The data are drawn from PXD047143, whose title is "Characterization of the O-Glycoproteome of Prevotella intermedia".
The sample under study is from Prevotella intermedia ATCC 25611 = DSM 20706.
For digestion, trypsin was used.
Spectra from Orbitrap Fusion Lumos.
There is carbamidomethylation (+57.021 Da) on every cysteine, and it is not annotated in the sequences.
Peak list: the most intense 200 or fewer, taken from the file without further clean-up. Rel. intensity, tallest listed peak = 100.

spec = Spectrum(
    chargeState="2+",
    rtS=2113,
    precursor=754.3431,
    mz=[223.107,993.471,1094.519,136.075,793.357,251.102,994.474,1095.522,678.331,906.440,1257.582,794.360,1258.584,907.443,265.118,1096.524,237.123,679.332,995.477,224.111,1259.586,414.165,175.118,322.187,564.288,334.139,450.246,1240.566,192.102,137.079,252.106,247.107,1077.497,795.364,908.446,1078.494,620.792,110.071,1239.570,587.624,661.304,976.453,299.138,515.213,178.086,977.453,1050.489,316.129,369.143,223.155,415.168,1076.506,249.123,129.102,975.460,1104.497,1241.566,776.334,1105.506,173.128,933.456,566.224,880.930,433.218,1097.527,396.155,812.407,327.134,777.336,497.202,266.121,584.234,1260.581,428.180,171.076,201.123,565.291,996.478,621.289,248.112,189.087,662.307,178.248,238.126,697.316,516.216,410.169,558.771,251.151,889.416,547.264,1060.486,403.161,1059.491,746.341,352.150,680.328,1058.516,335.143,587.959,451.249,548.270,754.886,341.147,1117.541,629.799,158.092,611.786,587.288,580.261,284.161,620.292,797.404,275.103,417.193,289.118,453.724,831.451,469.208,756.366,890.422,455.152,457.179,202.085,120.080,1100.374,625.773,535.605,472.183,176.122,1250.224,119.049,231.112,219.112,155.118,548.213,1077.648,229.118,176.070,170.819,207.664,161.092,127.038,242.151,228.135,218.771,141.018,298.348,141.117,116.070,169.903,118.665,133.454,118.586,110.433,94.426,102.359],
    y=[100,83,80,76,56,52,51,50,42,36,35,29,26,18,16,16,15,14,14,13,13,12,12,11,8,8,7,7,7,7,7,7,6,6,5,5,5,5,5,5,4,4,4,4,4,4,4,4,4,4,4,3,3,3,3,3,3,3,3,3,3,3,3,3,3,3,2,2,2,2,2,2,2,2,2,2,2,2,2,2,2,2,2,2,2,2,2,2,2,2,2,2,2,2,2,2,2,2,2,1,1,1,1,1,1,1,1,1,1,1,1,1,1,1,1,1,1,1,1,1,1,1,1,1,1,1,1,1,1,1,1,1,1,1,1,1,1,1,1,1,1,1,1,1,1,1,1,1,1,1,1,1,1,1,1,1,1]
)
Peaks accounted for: 175.12: y1 +R, 322.19: y2 +F, 450.25: y3 +Q, 564.29: y4 +N, 678.33: y5 +N, 793.36: y6 +D, 906.44: y7 +L, 453.72: y7++, 993.47: y8 +S, 1094.52: y9 +T, 1257.58: y10 +Y, 251.10: b2 +SY, 414.17: b3 +Y, 515.21: b4 +T, 158.09: y1-NH3, 433.22: y3-NH3, 547.26: y4-NH3, 661.30: y5-NH3, 776.33: y6-NH3, 889.42: y7-NH3, 975.46: y8-H2O, 976.45: y8-NH3, 1076.51: y9-H2O, 1077.50: y9-NH3, 1239.57: y10-H2O, 1240.57: y10-NH3, 620.29: y10-H2O++, 396.16: b3-H2O, 497.20: b4-H2O, 584.23: b5-H2O, 697.32: b6-H2O, 223.11: a2, 161.09: internal TS-CO, 171.08: internal TS-H2O, 173.13: internal SL-CO, 189.09: internal TS, 201.12: internal SL, 229.12: internal LD, 237.12: internal YT-CO, 247.11: internal YT-H2O, 265.12: internal YT, 299.14: internal YY-CO, 327.13: internal YY, 334.14: internal YTS-H2O, 352.15: internal YTS, 410.17: internal YYT-H2O, 428.18: internal YYT, 120.08: imm(F), 136.08: imm(Y), 137.08: imm(Y) iso1, 176.12: y1 iso1, 224.11: a2 iso1, 238.13: internal YT-CO iso1, 248.11: internal YT-H2O iso1, 252.11: b2 iso1, 266.12: internal YT iso1, 335.14: internal YTS-H2O iso1, 415.17: b3 iso1, 451.25: y3 iso1, 516.22: b4 iso1, 565.29: y4 iso1, 662.31: y5-NH3 iso1, 679.33: y5 iso1, 777.34: y6-NH3 iso1, 794.36: y6 iso1, 795.36: y6 iso2, 890.42: y7-NH3 iso1, 907.44: y7 iso1, 908.45: y7 iso2, 977.45: y8-NH3 iso1, 994.47: y8 iso1, 995.48: y8 iso2, 996.48: y8 iso3, 1078.49: y9-NH3 iso1, 1095.52: y9 iso1, 1096.52: y9 iso2, 1097.53: y9 iso3, 1241.57: y10-NH3 iso1, 1258.58: y10 iso1, 1259.59: y10 iso2, 1260.58: y10 iso3
Sequences that fit:
1. SYYTSLDNNQFR	secure, 99%
Mods: none | Chemical formula: C66H94N18O23 | Bond coverage: 10 of 11 | Precursor neutral mass: 1506.672 Da | Order not fixed by the main ion series: S1-Y2